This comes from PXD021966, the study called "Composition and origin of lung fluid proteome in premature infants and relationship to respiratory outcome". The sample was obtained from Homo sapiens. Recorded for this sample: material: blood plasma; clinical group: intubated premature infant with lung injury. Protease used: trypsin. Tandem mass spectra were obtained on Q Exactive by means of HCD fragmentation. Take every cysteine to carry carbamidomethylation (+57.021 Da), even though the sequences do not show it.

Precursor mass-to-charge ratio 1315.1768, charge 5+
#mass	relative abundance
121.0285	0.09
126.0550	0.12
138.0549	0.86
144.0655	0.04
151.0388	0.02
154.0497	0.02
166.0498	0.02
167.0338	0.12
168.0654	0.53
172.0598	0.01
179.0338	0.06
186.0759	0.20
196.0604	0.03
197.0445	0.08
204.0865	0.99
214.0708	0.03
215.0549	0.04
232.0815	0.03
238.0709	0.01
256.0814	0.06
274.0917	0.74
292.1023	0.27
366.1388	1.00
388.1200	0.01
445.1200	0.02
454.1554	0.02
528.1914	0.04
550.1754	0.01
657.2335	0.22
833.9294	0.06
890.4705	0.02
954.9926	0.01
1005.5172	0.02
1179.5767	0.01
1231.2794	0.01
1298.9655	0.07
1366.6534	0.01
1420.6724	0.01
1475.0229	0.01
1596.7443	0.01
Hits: unknown